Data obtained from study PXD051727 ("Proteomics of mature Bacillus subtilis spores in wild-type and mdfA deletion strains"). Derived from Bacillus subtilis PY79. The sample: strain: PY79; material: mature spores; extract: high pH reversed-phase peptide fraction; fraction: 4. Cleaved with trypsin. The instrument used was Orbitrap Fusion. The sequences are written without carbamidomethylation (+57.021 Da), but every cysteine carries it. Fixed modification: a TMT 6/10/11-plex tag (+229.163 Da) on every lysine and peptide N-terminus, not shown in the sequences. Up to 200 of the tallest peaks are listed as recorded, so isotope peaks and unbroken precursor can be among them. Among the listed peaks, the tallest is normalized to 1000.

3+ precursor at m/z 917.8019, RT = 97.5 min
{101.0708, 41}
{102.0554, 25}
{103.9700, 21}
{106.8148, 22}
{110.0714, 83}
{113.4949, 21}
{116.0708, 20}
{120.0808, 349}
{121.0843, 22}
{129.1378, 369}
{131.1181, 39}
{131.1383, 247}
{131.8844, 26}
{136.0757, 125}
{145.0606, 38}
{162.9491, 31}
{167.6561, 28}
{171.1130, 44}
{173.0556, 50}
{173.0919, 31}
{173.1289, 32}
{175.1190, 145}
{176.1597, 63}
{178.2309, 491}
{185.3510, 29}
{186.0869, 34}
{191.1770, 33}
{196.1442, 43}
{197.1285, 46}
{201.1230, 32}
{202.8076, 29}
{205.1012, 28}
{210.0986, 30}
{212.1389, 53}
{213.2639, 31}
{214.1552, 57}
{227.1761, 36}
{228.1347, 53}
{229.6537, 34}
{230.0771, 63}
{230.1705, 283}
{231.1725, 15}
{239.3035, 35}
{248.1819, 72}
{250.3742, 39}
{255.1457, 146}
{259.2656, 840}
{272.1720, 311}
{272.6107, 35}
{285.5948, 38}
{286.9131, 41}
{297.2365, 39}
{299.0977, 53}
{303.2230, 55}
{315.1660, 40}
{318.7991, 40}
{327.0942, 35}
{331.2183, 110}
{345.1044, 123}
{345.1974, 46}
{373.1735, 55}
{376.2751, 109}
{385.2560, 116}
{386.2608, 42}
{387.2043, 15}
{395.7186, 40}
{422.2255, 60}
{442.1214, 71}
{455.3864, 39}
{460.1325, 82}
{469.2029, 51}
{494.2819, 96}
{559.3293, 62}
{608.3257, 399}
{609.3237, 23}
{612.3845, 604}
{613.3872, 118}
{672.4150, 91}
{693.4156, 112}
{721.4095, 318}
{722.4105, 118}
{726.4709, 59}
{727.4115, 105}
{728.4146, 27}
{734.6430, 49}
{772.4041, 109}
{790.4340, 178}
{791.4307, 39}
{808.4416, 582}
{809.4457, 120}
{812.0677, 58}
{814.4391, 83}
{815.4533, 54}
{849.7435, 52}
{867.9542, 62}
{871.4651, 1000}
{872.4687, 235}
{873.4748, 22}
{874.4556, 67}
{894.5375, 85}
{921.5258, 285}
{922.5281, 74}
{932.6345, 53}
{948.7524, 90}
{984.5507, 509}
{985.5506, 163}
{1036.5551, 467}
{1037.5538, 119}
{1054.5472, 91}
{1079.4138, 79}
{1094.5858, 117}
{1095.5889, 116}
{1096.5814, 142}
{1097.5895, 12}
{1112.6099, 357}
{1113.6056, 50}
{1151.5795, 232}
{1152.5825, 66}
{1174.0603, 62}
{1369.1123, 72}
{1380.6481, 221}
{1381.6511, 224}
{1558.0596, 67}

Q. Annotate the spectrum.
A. [(175.1190, "y1"), (272.1720, "y2"), (385.2560, "y3"), (612.3845, "y6"), (727.4115, "y7"), (814.4391, "y8"), (871.4651, "y9"), (984.5507, "y10"), (1112.6099, "y11"), (331.2183, "b1"), (494.2819, "b2"), (608.3257, "b3"), (721.4095, "b4"), (808.4416, "b5"), (921.5258, "b6"), (1036.5551, "b7"), (255.1457, "y2-NH3"), (790.4340, "b5-H2O"), (303.2230, "a1"), (693.4156, "a4"), (145.0606, "int(GS)"), (171.1130, "int(IG)"), (173.0556, "int(GD)"), (173.1289, "int(LS-CO)"), (201.1230, "int(LS)"), (227.1761, "int(LL)"), (228.1347, "int(NL)"), (230.0771, "int(DN)"), (315.1660, "int(NLS)"), (373.1735, "int(IGSD)"), (101.0708, "Imm-Q"), (120.0808, "Imm-F"), (136.0757, "Imm-Y"), (230.1705, "tag ion"), (129.1378, "reporter ion"), (131.1383, "reporter ion"), (121.0843, "Imm-F isotope"), (231.1725, "tag ion isotope"), (386.2608, "y3 isotope"), (609.3237, "b3 isotope"), (613.3872, "y6 isotope"), (722.4105, "b4 isotope"), (728.4146, "y7 isotope"), (791.4307, "b5-H2O isotope"), (809.4457, "b5 isotope"), (872.4687, "y9 isotope"), (873.4748, "y9 2nd isotope"), (922.5281, "b6 isotope"), (985.5506, "y10 isotope"), (1037.5538, "b7 isotope"), (1113.6056, "y11 isotope")]

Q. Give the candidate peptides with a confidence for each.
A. TYNLSLDNGGDFIQIGSDGGLLPR
Probability correct: 90%

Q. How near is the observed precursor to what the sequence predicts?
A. The computed m/z is 917.8099; the error is therefore -8.7 ppm.

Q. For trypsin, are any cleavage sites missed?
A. The peptide contains none.

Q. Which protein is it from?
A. Laccase (cotA, P07788), residues 262 to 285.

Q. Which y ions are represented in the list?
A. y1, y2, y3, y6, y7, y8, y9, y10 and y11.